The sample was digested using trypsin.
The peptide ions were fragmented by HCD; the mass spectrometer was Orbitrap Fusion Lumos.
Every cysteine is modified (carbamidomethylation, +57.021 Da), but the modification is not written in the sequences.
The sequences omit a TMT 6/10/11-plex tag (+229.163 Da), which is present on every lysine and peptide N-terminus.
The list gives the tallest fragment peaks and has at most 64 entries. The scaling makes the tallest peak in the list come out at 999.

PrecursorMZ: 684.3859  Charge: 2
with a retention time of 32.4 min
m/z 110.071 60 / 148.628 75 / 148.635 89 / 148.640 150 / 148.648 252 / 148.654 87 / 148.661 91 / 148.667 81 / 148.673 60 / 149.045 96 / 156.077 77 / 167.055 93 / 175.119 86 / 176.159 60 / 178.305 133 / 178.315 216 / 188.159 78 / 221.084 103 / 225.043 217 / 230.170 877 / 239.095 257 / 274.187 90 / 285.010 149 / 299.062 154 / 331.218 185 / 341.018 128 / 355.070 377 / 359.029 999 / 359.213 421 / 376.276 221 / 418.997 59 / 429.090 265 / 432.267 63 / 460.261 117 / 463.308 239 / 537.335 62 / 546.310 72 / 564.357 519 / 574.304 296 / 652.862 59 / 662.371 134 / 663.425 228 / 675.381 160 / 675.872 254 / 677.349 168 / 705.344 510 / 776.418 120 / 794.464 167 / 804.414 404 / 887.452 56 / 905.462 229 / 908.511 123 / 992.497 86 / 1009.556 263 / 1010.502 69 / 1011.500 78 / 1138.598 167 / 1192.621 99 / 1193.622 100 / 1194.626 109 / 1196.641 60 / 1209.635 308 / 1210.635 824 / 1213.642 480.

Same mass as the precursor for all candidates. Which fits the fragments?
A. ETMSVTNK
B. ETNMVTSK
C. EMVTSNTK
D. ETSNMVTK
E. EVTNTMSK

B

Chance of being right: 99%
Peak annotations:
230.170	tag ion
331.218	a1
359.213	b1
376.276	y1
432.267	a2
460.261	b2
463.308	y2
546.310	a3
564.357	y3
574.304	b3
663.425	y4
675.381	parent-H2O++
675.872	parent-NH3++
677.349	a4
705.344	b4
776.418	a5
794.464	y5
804.414	b5
887.452	b6-H2O
905.462	b6
908.511	y6
992.497	b7
1009.556	y7